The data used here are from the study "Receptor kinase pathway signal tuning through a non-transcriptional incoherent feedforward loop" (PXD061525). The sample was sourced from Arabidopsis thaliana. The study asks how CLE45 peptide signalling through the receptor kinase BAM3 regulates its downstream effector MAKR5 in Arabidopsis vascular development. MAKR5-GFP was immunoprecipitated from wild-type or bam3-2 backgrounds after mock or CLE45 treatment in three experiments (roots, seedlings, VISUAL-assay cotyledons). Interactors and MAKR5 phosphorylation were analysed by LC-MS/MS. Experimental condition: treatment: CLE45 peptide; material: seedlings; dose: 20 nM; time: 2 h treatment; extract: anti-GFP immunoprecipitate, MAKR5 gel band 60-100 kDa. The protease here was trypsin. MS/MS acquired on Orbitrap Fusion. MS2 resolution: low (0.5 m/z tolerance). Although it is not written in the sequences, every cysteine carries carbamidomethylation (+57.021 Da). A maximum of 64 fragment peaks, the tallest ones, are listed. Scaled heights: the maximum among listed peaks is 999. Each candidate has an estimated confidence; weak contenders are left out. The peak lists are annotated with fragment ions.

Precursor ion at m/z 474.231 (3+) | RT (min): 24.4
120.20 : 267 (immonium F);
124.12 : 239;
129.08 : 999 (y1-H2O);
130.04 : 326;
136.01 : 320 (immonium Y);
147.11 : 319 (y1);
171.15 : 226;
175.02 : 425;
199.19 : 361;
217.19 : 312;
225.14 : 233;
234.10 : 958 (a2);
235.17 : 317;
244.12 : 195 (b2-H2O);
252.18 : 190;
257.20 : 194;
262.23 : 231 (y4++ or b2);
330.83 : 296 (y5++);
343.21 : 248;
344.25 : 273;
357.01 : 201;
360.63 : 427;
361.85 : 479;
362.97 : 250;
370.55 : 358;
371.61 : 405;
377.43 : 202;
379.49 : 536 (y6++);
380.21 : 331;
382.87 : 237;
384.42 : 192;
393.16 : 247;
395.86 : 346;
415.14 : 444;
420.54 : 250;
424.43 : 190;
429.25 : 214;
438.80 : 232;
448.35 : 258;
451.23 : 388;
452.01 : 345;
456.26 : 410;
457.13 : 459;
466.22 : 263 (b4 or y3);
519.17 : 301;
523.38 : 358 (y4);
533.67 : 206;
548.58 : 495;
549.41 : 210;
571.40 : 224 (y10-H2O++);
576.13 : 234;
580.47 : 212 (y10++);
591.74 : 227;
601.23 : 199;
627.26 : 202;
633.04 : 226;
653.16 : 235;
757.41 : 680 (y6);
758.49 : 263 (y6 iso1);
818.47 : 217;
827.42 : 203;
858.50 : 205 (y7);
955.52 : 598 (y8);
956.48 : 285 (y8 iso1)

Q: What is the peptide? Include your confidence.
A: NFGM[Oxidation]PTPHGYRK
Posterior probability: 0.99

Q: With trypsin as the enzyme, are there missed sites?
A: 1, C-terminal to R11.